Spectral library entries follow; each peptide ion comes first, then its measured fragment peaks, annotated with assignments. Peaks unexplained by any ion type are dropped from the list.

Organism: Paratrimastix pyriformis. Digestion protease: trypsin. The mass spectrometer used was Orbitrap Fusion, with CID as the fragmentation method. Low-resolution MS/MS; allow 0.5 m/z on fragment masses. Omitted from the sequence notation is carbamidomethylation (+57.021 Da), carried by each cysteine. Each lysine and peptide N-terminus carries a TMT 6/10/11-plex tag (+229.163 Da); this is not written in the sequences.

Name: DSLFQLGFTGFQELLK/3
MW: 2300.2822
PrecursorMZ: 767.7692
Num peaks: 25
376.3 52 y1
377.3 11 y1 isotope
471.3 5 y2-H2O
489.4 47 y2
490.3 7 y2 isotope
545.2 6 b3
602.4 13 y3
611.0 5 b9-H2O²⁺
620.2 10 b9²⁺
639.3 12 b10-H2O²⁺
676.0 8 y10-H2O²⁺
692.4 5 b4
722.0 7 b11²⁺
731.4 11 y4
732.4 6 y4 isotope
786.1 6 b12²⁺
820.5 10 b5
850.7 54 b13²⁺
907.4 68 b14²⁺
933.7 15 b6
964.0 100 b15²⁺
990.5 7 b7
1063.7 5 y7
1137.7 11 b8
1138.6 9 b8 isotope
Estimated confidence: secure

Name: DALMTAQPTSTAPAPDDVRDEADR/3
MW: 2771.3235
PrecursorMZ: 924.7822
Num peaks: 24
345.2 12 b1
361.3 12 y3
416.3 15 b2
431.0 100 y7²⁺
488.2 32 y8²⁺
490.3 28 y4
529.3 20 b3
605.2 12 y5 or y17³⁺
660.2 18 b4
678.5 21 y12²⁺
761.4 16 y6 or b5
832.6 22 b6
907.0 33 y17²⁺
960.5 64 b7
961.6 29 b7 isotope
1057.3 20 y20²⁺
1142.1 11 b20²⁺
1215.0 21 y23²⁺
1291.0 12 b23-H2O²⁺ or b23-NH3²⁺
1299.5 23 b23²⁺
1338.7 17 y12-NH3
1339.7 11 y12-NH3 isotope
1913.1 23 b17
1914.2 16 b17 isotope
Estimated confidence: secure

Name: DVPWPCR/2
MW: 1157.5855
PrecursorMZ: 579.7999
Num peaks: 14
175.2 8 y1
345.2 90 b1
432.2 18 y3
444.3 65 b2
541.3 12 b3
571.0 20 precursor-H2O²⁺
699.4 21 a4
715.3 100 y5
716.4 6 y5 isotope
727.3 99 b4
728.5 6 b4 isotope
814.4 87 y6
956.6 4 a6
984.5 18 b6
Estimated confidence: secure

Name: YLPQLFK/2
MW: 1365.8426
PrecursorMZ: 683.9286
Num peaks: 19
365.3 7 a1
376.3 9 y1
393.2 38 b1
394.2 2 b1 isotope
478.3 11 a2
505.4 1 y2-H2O
506.4 57 b2
507.5 2 b2 isotope
523.3 10 y2
524.3 1 y2 isotope
603.4 1 b3
636.5 9 y3
675.1 5 precursor-H2O²⁺
731.4 5 b4
764.6 3 y4
844.6 8 b5
861.7 100 y5
974.8 19 y6
991.6 6 b6
Estimated confidence: secure